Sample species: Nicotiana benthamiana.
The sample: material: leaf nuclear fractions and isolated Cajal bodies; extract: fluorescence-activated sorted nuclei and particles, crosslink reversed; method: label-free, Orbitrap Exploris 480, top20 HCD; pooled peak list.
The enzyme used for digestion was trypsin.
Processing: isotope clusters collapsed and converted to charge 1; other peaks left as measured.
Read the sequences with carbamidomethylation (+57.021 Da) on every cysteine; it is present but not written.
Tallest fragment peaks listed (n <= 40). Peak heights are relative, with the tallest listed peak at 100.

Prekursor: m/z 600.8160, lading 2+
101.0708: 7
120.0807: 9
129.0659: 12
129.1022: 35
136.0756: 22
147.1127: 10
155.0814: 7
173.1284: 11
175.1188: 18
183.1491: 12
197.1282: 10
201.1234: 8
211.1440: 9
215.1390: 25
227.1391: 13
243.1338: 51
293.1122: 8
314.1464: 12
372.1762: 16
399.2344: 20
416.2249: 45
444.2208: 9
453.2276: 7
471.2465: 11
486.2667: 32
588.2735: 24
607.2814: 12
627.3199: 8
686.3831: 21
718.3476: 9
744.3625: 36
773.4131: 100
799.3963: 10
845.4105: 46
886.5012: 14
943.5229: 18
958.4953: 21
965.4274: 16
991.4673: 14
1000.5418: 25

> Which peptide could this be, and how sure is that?
LEITGVGDPSGR
Assignment confidence: confident, 99%
Next best: none close

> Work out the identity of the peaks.
243.1338 [b2]; 845.4105 [y9]; 416.2249 [y4]; 744.3625 [y8]; 215.1390 [a2]; 588.2735 [y6]; 958.4953 [y10]; 175.1188 [y1]

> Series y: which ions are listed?
y1, y4, y6, y8, y9 and y10.

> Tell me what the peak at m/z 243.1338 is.
The signal at m/z 243.1338 is annotated b2: the first 2 residues (LE), charge 1+.

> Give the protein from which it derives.
Transcription initiation factor TFIID subunit 1 (LOC104234090, A0A1U7X8B3, Nicotiana sylvestris), residues 1065 to 1076; the same sequence is also encoded elsewhere (other genes: 2).